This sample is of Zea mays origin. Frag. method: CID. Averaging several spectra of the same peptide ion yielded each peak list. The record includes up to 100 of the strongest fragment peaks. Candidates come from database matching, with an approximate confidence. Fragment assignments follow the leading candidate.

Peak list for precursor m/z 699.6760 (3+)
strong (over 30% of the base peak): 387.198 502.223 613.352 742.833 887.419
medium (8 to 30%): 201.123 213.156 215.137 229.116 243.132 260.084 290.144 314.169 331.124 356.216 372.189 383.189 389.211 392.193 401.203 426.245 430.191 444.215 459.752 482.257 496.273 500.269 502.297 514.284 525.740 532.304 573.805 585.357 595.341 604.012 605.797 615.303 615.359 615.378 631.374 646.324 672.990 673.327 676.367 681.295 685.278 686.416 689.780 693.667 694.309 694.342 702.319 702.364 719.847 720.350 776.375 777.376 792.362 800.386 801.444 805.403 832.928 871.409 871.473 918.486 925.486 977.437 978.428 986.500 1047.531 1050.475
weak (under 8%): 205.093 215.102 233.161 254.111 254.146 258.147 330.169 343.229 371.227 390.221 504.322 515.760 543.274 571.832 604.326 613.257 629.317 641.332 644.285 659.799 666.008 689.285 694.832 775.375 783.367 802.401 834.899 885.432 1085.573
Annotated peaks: 201.123 (internal-LS) | 215.137 (a2) | 229.116 (internal-LD) | 243.132 (b2) | 258.147 (internal-SAV) | 290.144 (y2) | 330.169 (internal-ELS) | 356.216 (b3) | 371.227 (internal-LSAV) | 372.189 (y6 2+) | 387.198 (y3) | 401.203 (internal-ELSA) | 444.215 (y8 2+) | 496.273 (b5-H2O) | 502.223 (y4) | 514.284 (b5) | 525.740 (y9 2+) | 585.357 (a6) | 595.341 (b6-H2O) | 613.352 (b6) | 615.303 (y5) | 685.278 (internal-PSSYYS) | 693.667 (p-H2O 3+) | 694.309 (y12 2+) | 742.833 (y13 2+) | 783.367 (y7-NH3) | 792.362 (y14 2+) | 800.386 (y7) | 871.409 (y16 2+) | 887.419 (y8) | 1047.531 (b10) | 1050.475 (y9)
Likeliest peptide: LELSAVPSSYYSGQLDPDR (99%)
Formula: C92H141N23O33
Backbone bonds with an ion: 13 of 18